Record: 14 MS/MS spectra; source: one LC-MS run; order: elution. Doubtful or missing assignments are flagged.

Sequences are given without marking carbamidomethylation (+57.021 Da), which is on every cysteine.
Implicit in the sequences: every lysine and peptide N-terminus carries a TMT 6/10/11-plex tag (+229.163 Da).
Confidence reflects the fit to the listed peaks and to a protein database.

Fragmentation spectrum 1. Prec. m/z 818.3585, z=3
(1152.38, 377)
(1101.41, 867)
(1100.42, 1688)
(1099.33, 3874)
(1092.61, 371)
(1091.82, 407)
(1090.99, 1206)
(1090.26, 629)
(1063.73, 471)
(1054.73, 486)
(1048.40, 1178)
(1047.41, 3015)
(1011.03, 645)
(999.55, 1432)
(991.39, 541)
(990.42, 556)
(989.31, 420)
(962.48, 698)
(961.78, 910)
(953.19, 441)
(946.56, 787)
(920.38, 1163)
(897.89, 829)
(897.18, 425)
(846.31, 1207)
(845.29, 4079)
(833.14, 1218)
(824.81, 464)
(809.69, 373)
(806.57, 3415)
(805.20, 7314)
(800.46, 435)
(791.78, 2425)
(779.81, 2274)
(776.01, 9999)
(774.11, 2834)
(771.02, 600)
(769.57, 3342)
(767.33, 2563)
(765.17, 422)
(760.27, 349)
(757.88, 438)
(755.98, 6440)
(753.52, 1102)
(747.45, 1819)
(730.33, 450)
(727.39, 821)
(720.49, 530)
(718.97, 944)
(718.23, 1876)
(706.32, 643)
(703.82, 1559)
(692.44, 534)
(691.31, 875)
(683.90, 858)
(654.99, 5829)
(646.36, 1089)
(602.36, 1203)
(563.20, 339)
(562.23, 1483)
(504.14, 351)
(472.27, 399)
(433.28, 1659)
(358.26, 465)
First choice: QNGSNDSDRYS[+79.9663]DNEEGK
Probability: 98%
Labelled peaks: 776.01: b_12-H3PO4(2+); 805.20: y_5 or y_11(2+); 755.98: y_11-H3PO4(2+); 654.99: y_9-H3PO4(2+); 845.29: b_6; 1047.41: b_8; 767.33: b_11(2+); 718.23: b_11-H3PO4(2+); 433.28: y_2; 703.82: y_9(2+); 562.23: y_3; 999.55: y_16-H3PO4(2+); 846.31: b_6 M+1; 602.36: b_9(2+); 920.38: y_6; 961.78: b_15-H3PO4(2+); 691.31: y_4; 683.90: b_10(2+); 1011.03: b_15(2+); 990.42: b_16-H3PO4(2+); 824.81: b_12(2+); 730.33: b_5; 897.18: b_14-H3PO4(2+); 989.31: y_7-H3PO4; 472.27: b_2; 1152.38: y_8-H3PO4; 563.20: y_3 M+1

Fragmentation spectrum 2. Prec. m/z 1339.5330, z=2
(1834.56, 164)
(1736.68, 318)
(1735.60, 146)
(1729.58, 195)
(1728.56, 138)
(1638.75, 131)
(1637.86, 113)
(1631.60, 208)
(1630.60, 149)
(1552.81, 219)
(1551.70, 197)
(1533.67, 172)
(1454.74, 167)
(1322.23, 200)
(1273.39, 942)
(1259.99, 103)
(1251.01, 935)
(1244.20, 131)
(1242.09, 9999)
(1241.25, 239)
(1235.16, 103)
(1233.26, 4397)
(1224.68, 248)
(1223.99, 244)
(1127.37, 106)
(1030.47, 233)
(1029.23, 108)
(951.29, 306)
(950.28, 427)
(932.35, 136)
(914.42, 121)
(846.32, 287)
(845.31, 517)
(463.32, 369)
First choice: QNGSNDS[+79.9663]DRYS[+79.9663]DNEEDSK
Probability: 40%
Also possible: QNGSNDSDRY[+79.9663]S[+79.9663]DNEEDSK (20%); QNGSNDS[+79.9663]DRY[+79.9663]SDNEEDSK (20%); QNGSNDS[+79.9663]DRYSDNEEDS[+79.9663]K (5%)
Labelled peaks (best match): 845.31: b_6; 950.28: y_6; 463.32: y_2; 951.29: y_6 M+1; 846.32: b_6 M+1; 1630.60: b_12-H3PO4; 1735.60: y_12-H3PO4; 1728.56: b_12; 914.42: b_7-H3PO4; 1029.23: b_8-H3PO4; 1127.37: b_8

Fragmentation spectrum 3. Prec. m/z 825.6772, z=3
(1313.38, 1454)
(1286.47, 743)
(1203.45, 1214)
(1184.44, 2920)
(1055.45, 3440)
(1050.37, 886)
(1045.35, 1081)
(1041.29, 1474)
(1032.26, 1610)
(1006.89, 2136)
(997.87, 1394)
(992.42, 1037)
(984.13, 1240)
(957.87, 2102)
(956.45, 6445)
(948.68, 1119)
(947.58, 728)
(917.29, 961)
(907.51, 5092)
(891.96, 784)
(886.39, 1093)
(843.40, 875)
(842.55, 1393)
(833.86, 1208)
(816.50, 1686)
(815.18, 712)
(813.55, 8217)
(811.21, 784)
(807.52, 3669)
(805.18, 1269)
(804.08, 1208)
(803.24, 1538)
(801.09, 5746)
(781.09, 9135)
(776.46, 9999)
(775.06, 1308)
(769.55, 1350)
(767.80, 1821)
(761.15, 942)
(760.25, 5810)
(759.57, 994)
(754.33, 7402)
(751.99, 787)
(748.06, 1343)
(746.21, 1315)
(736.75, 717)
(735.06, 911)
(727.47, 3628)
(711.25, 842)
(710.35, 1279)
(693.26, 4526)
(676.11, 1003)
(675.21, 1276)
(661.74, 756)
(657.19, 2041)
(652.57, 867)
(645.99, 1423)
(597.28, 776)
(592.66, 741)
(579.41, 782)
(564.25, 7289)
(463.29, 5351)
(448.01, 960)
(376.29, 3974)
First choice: DGQTDS[+79.9663]AAEES[+79.9663]SSQETSK
Probability: 20%
Also possible: DGQTDS[+79.9663]AAEESS[+79.9663]SQETSK (20%); DGQT[+79.9663]DSAAEES[+79.9663]SSQETSK (15%); DGQT[+79.9663]DSAAEESS[+79.9663]SQETSK (15%)
Labelled peaks (best match): 564.25: y_3; 956.45: b_15(2+); 463.29: y_2; 907.51: b_15-H3PO4(2+); 693.26: y_4; 376.29: y_1; 1055.45: b_8; 1184.44: b_9; 1006.89: b_16(2+); 957.87: b_16-H3PO4(2+); 657.19: b_10(2+); 816.50: y_13-H3PO4(2+); 1313.38: b_10; 997.87: b_16-H2O(2+); 746.21: y_11(2+) or b_5; 886.39: b_7-H3PO4; 1050.37: b_17(2+); 891.96: b_14(2+); 597.28: y_9-H3PO4(2+); 661.74: y_10-H3PO4(2+); 592.66: b_9(2+); 947.58: b_15-H2O(2+)

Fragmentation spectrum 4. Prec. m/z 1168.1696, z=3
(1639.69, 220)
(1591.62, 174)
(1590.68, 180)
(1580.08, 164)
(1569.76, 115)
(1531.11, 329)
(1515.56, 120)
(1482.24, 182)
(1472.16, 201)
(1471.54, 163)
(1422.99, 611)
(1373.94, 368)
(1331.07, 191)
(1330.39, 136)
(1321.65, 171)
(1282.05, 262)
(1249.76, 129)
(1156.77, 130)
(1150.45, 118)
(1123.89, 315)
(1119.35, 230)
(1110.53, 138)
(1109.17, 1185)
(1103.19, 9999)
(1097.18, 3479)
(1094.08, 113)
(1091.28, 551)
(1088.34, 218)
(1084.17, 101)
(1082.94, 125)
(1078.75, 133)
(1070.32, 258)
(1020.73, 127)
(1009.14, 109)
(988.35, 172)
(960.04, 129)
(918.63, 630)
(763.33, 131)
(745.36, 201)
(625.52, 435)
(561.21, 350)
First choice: DTDS[+79.9663]DREAGTET[+79.9663]GGENNDKEEEEK
Probability: 75%
Also possible: DTDSDREAGT[+79.9663]ET[+79.9663]GGENNDKEEEEK (10%); DTDS[+79.9663]DREAGT[+79.9663]ETGGENNDKEEEEK (5%)
Labelled peaks (best match): 1103.19: y_16-H3PO4(2+); 918.63: y_12(2+); 1422.99: y_21-H3PO4(2+); 625.52: y_6(2+); 561.21: b_3; 1531.11: y_23-H3PO4(2+); 1123.89: y_15(2+); 1282.05: y_19-H3PO4(2+); 1070.32: b_17(2+)

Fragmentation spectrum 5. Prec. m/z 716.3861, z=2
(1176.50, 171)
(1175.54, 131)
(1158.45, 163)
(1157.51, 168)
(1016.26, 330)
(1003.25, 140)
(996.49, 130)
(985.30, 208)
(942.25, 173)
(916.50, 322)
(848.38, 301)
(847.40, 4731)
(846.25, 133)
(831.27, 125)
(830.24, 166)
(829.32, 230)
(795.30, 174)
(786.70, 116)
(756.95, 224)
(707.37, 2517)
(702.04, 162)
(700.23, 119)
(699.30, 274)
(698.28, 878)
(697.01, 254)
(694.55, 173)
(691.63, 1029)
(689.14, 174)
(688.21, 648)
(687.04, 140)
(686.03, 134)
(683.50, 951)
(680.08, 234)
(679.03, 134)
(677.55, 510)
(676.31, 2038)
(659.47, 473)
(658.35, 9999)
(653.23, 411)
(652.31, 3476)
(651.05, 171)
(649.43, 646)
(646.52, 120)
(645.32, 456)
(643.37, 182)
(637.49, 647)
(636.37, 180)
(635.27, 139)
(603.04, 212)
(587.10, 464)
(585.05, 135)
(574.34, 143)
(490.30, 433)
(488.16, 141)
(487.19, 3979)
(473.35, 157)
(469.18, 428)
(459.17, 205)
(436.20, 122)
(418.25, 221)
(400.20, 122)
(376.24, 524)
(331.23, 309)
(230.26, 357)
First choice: TSS[+79.9663]PLFNK
Probability: 98%
Labelled peaks: 847.40: y_5; 487.19: b_3-H3PO4; 707.37: precursor-H2O(2+); 637.49: y_3; 376.24: y_1; 490.30: y_2; 916.50: y_6-H3PO4; 331.23: b_1; 848.38: y_5 M+1; 418.25: b_2; 488.16: b_3-H3PO4 M+1

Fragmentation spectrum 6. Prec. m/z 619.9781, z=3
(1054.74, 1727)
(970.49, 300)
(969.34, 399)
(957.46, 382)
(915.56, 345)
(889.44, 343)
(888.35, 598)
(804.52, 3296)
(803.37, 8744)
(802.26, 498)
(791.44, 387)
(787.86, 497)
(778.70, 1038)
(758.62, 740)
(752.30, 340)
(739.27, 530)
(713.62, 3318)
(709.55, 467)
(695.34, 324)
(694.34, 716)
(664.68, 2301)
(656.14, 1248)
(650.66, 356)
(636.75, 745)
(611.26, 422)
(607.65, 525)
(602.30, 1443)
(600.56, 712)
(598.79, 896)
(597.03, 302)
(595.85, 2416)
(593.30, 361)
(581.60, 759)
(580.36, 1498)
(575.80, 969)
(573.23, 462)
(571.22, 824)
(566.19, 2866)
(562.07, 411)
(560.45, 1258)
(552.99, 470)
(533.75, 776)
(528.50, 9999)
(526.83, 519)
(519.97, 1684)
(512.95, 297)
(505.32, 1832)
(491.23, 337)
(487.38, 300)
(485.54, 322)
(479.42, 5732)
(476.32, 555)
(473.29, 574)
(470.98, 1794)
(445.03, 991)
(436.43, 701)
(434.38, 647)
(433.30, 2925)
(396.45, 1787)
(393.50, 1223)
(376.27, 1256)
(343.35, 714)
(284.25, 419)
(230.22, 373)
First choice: IPSEM[+15.9949]PS[+79.9663]PNFGK
Probability: 99%
Labelled peaks: 528.50: y_7(2+); 803.37: b_5; 479.42: y_7-H3PO4(2+) or y_6(2+); 713.62: b_10(2+); 804.52: b_5 M+1; 433.30: y_2; 664.68: b_10-H3PO4(2+); 396.45: y_5(2+); 580.36: y_3; 376.27: y_1; 533.75: b_8-H3PO4(2+); 694.34: y_4; 343.35: b_1; 434.38: y_2 M+1; 552.99: y_8-H3PO4(2+); 791.44: y_5; 957.46: y_7-H3PO4; 695.34: y_4 M+1

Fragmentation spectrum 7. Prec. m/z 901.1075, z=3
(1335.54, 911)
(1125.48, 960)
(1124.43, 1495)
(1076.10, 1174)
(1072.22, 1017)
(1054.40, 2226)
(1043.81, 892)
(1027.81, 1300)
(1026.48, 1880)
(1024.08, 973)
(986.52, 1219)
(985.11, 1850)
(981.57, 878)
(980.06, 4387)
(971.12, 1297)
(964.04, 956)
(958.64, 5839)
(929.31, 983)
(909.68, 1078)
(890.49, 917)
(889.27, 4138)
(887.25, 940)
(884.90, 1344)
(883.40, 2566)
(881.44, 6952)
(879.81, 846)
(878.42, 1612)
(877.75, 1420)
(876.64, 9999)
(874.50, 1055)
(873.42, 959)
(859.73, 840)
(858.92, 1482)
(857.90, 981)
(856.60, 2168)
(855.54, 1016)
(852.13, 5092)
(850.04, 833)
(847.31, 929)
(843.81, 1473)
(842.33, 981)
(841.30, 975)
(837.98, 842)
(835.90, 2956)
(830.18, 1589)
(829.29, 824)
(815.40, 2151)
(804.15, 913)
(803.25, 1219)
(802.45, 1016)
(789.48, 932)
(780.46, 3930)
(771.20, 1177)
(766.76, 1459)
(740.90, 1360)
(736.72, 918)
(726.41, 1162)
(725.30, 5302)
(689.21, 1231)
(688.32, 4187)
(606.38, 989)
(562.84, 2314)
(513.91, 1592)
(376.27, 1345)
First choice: SPHQLLS[+79.9663]PSSFSPSAT[+79.9663]PSQK
Probability: 45%
Also possible: S[+79.9663]PHQLLSPSSFSPSAT[+79.9663]PSQK (30%); SPHQLLS[+79.9663]PSSFS[+79.9663]PSATPSQK (5%)
Labelled peaks (best match): 881.44: b_14(2+); 958.64: b_16-H3PO4(2+); 688.32: y_4; 780.46: b_12-H2O(2+); 562.84: y_8(2+); 815.40: y_13(2+); 1026.48: y_8-H3PO4; 1124.43: y_8; 766.76: y_12(2+) or y_13-H3PO4(2+); 376.27: y_1; 689.21: y_4 M+1; 1076.10: y_17(2+); 606.38: y_9(2+); 1125.48: y_8 M+1; 789.48: b_12(2+); 837.98: b_13(2+); 850.04: y_14-H3PO4(2+)

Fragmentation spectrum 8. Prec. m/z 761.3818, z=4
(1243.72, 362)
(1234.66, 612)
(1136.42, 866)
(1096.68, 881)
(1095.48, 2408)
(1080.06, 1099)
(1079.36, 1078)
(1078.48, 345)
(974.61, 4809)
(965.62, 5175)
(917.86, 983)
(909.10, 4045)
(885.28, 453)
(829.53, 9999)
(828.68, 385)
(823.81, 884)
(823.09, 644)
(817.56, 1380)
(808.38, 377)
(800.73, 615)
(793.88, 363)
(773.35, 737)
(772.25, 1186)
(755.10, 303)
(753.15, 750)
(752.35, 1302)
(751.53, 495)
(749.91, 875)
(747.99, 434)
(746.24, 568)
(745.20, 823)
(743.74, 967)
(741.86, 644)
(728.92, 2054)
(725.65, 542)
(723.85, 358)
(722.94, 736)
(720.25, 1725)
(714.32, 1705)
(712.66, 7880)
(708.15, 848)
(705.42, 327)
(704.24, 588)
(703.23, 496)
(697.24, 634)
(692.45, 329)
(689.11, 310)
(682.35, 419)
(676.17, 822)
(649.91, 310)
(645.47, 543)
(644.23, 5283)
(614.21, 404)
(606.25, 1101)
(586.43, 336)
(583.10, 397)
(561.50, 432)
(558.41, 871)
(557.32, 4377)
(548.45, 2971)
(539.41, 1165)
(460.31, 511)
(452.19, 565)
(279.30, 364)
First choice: NSQPHS[+79.9663]PTSSLTSGGSLPLLQSPPSTR
Probability: 50%
Also possible: NSQPHSPTSS[+79.9663]LTSGGSLPLLQSPPSTR (10%); NSQPHSPTSSLTS[+79.9663]GGSLPLLQSPPSTR (5%); NS[+79.9663]QPHSPTSSLTSGGSLPLLQSPPSTR (5%)
Labelled peaks (best match): 644.23: y_6; 965.62: b_17-H2O(2+); 974.61: b_17(2+); 557.32: y_5; 909.10: b_16-H2O(2+); 548.45: y_10(2+); 1095.48: y_10; 817.56: b_13(2+); 772.25: y_7; 1079.36: b_19(2+); 917.86: b_16(2+); 1096.68: y_10 M+1; 558.41: y_5 M+1; 1136.42: b_20(2+); 773.35: y_7 M+1; 460.31: y_4; 885.28: y_8; 279.30: y_5(2+); 1078.48: y_10-NH3

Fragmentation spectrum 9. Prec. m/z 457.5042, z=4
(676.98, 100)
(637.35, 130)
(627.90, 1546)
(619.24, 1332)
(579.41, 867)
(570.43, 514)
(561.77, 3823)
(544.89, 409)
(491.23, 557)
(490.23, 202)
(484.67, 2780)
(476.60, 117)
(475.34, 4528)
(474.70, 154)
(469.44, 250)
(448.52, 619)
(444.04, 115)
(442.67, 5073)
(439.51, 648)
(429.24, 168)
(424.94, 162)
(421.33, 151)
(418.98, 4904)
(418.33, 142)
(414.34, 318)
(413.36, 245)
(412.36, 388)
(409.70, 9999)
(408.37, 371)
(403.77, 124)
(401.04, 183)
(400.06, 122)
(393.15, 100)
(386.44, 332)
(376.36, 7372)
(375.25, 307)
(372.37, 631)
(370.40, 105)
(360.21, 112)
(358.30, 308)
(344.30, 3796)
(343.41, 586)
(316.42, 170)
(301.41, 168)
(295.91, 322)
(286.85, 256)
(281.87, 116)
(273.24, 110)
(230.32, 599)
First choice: NFVFHTLS[+79.9663]PVK
Probability: 95%
Labelled peaks: 376.36: y_1; 475.34: y_2; 344.30: b_1; 627.90: b_9-H3PO4(2+); 619.24: y_8(2+) or b_8-H2O(2+); 579.41: b_8-H3PO4(2+); 491.23: b_2; 570.43: y_8-H3PO4(2+); 544.89: b_7(2+)

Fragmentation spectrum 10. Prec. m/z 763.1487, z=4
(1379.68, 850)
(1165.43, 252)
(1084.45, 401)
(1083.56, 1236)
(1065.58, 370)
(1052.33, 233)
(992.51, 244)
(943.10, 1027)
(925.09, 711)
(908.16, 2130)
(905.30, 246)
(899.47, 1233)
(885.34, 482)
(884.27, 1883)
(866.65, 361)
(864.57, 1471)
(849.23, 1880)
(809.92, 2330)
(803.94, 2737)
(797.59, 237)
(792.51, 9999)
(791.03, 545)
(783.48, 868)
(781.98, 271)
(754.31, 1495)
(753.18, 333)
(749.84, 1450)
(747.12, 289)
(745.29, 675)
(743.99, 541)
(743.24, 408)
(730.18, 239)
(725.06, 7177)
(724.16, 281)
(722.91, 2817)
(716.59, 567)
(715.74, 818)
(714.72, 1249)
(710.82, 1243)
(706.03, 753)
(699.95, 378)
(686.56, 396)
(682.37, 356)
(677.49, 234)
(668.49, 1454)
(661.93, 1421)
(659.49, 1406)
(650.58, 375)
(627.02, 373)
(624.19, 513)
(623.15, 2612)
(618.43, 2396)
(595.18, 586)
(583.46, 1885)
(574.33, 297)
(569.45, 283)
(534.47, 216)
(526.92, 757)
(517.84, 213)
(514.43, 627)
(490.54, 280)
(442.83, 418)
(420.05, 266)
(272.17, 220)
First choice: GLNPDGTPALSTLGGFSPASKPSS[+79.9663]PR
Probability: 80%
Also possible: GLNPDGTPALSTLGGFSPASKPS[+79.9663]SPR (15%)
Labelled peaks (best match): 792.51: y_13(2+); 725.06: b_13-H2O(2+); 722.91: y_19(3+); 623.15: y_5; 618.43: y_9(2+); 908.16: b_17(2+); 583.46: b_10(2+) or a_4; 884.27: b_7 or y_24(3+); 849.23: y_14(2+); 864.57: b_16(2+); 661.93: y_10(2+); 714.72: y_12-H3PO4(2+); 1083.56: y_19(2+); 899.47: y_15(2+); 943.10: y_16(2+); 783.48: b_6 or y_13-H2O(2+); 514.43: b_3; 791.03: b_15(2+); 624.19: y_5 M+1; 743.24: y_13-H3PO4(2+); 686.56: y_11-H3PO4(2+); 569.45: y_9-H3PO4(2+); 781.98: b_15-H2O(2+); 1165.43: b_10; 1052.33: b_9; 272.17: y_2

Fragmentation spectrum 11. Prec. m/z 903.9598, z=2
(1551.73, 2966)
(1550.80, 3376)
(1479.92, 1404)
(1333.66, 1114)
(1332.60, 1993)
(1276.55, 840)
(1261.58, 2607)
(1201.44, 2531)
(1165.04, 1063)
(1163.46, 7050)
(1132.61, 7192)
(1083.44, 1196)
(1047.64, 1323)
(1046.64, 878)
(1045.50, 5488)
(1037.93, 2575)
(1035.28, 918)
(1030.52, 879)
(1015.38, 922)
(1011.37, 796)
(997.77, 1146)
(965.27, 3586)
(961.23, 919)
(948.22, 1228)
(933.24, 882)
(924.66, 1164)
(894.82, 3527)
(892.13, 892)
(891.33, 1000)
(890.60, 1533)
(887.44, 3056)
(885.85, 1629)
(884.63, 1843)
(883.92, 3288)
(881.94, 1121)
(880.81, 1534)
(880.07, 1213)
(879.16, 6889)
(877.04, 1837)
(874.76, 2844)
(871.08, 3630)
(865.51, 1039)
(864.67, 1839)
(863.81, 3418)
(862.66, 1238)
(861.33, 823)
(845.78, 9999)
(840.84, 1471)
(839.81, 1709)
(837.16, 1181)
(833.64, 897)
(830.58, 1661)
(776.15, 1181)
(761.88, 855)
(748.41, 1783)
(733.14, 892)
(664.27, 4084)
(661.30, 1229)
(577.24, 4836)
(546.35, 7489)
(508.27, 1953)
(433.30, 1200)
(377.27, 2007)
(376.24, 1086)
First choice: FMS[+79.9663]SPSLSDLGK
Probability: 60%
Also possible: FMSS[+79.9663]PSLSDLGK (35%)
Labelled peaks (best match): 546.35: y_3; 1132.61: y_9; 1163.46: b_9-H3PO4; 1045.50: y_8; 577.24: b_3-H3PO4; 664.27: b_4-H3PO4; 894.82: precursor-H2O(2+); 1261.58: b_9; 377.27: b_1; 1332.60: y_11-H3PO4; 508.27: b_2; 748.41: y_5; 661.30: y_4; 433.30: y_2; 376.24: y_1; 1046.64: y_8 M+1; 1276.55: b_10-H3PO4

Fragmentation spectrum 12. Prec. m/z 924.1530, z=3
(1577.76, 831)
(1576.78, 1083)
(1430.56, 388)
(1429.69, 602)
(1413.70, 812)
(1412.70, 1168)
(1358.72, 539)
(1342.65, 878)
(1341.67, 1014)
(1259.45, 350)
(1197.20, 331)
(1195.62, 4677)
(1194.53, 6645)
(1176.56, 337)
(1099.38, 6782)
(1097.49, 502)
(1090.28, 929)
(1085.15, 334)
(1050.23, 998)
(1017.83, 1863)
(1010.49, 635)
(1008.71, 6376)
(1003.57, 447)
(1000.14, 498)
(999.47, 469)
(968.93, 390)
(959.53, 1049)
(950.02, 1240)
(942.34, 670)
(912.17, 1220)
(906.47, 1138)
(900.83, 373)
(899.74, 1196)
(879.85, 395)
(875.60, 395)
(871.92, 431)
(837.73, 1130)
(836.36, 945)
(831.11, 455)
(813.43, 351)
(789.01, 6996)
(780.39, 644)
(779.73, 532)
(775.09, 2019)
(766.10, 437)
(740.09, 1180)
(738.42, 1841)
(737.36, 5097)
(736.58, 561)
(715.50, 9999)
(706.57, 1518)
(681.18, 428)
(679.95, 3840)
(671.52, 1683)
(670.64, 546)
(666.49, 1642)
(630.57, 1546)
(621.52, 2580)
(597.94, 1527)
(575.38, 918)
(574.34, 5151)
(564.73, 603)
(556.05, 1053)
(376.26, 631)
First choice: RYSDLTT[+79.9663]LVAFPSSSVYPTK
Probability: 40%
Also possible: RYSDLT[+79.9663]TLVAFPSSSVYPTK (25%); RYS[+79.9663]DLTTLVAFPSSSVYPTK (25%); RY[+79.9663]SDLTTLVAFPSSSVYPTK (5%)
Labelled peaks (best match): 715.50: b_10(2+); 789.01: b_11(2+); 1099.38: b_17(2+); 1194.53: y_9; 1008.71: b_16-H2O(2+); 574.34: y_3; 737.36: y_4; 1195.62: y_9 M+1; 679.95: b_9(2+); 1017.83: b_16(2+); 738.42: y_4 M+1; 671.52: y_10(2+); 666.49: b_10-H3PO4(2+); 630.57: b_8(2+) or b_9-H3PO4(2+); 597.94: y_9(2+); 706.57: b_10-H2O(2+) or y_11(2+); 740.09: b_11-H3PO4(2+); 1412.70: y_11; 906.47: y_6-NH3; 837.73: b_12(2+); 1576.78: b_11; 1341.67: y_10; 1050.23: b_17-H3PO4(2+); 836.36: y_5; 1090.28: b_17-H2O(2+); 575.38: y_3 M+1; 1342.65: y_10 M+1; 1577.76: b_11 M+1; 1413.70: y_11 M+1; 376.26: y_1; 1429.69: b_10; 1358.72: b_9; 1097.49: y_8; 871.92: b_13-H2O(2+); 875.60: b_14-H3PO4(2+); 968.93: b_16-H3PO4(2+); 1430.56: b_10 M+1; 1259.45: b_8; 1176.56: y_9-H2O

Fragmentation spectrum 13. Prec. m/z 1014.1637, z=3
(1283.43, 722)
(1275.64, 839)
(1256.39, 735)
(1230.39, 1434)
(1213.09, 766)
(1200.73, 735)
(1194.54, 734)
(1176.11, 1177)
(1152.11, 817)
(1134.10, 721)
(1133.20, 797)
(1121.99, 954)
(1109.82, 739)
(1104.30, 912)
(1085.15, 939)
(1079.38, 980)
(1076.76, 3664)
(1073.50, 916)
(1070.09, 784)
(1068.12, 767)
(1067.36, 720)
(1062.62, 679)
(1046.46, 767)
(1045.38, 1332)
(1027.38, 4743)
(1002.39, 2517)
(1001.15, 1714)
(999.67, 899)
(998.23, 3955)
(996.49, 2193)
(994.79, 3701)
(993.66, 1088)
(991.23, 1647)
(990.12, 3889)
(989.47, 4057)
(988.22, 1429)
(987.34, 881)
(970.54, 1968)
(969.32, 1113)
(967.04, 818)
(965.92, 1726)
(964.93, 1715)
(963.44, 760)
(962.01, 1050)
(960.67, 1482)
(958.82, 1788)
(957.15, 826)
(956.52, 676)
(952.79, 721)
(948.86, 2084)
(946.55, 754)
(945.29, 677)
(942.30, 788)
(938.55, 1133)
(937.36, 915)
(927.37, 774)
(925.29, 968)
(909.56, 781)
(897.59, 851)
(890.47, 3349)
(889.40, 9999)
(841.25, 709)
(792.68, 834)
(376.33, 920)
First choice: QFS[+79.9663]PTMS[+79.9663]PTLSSITQGVPLDTSK
Probability: 25%
Also possible: QFS[+79.9663]PTMSPTLSS[+79.9663]ITQGVPLDTSK (10%); QFS[+79.9663]PTMSPTLS[+79.9663]SITQGVPLDTSK (10%); QFS[+79.9663]PTMSPT[+79.9663]LSSITQGVPLDTSK (5%)
Labelled peaks (best match): 889.40: y_6; 1027.38: b_17-H3PO4(2+) or b_16(2+); 989.47: b_15-H2O(2+); 998.23: b_15(2+); 1076.76: b_17(2+); 890.47: y_6 M+1; 1001.15: b_6; 988.22: y_7; 1045.38: y_8; 1176.11: y_20-H2O(2+); 925.29: b_14-H2O(2+); 937.36: y_16(2+); 1046.46: y_8 M+1; 1256.39: y_10-H2O; 1067.36: b_17-H2O(2+)

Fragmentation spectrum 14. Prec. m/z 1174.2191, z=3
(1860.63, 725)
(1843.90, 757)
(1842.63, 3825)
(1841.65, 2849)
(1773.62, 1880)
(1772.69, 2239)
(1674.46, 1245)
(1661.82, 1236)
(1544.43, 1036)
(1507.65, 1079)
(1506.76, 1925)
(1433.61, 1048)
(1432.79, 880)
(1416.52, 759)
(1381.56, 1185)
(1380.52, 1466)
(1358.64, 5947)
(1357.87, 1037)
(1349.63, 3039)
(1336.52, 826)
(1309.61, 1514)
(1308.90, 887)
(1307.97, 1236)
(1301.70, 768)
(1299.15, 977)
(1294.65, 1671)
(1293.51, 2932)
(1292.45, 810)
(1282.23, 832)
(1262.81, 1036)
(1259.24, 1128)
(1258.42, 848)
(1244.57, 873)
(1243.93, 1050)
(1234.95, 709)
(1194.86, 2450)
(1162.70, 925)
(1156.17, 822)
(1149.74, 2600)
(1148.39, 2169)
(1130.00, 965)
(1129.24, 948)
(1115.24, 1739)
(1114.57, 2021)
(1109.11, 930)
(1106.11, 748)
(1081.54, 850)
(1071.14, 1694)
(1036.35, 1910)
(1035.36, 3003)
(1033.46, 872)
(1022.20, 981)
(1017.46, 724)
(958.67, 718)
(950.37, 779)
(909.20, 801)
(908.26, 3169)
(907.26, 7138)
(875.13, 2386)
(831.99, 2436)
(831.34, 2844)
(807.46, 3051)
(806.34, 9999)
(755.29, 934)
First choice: VASSSSGNNFLSGS[+79.9663]PASPMGDILQTPQFQMR
Probability: 55%
Also possible: VASSSSGNNFLSGSPAS[+79.9663]PMGDILQTPQFQMR (30%)
Labelled peaks (best match): 806.34: y_6; 907.26: y_7; 1358.64: y_24(2+); 908.26: y_7 M+1; 807.46: y_6 M+1; 1035.36: y_8; 1293.51: b_11; 831.34: y_14(2+); 875.13: y_15(2+); 1772.69: b_16; 1148.39: y_9; 1114.57: y_20(2+); 1036.35: y_8 M+1; 1773.62: b_16 M+1; 1071.14: y_19(2+); 1294.65: b_11 M+1; 1309.61: y_24-H3PO4(2+) or b_25-H3PO4(2+); 1380.52: b_12; 1661.82: y_14; 1307.97: b_24(2+); 1381.56: b_12 M+1; 1433.61: y_12; 1357.87: b_25(2+) or b_26-H3PO4(2+); 1544.43: b_28(2+); 1244.57: y_22(2+) or y_10-NH3; 1033.46: b_9 or y_18-H2O(2+); 1081.54: b_21-H3PO4(2+); 1258.42: b_24-H3PO4(2+); 1292.45: y_23-H2O(2+); 1301.70: y_23(2+); 1416.52: y_12-NH3; 1017.46: y_8-H2O; 958.67: y_17(2+)

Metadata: The sample is from Homo sapiens. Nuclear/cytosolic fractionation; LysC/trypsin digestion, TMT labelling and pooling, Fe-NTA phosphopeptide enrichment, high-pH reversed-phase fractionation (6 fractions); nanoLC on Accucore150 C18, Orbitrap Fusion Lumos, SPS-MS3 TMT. Experimental condition: strain: HEK293T; material: cells; extract: phosphopeptide enrichment (Fe-NTA); fraction: 1. The proteins were cleaved with trypsin. The spectra come from Orbitrap Fusion Lumos, and fragmentation was by CID. MS2 resolution: low (0.5 m/z tolerance).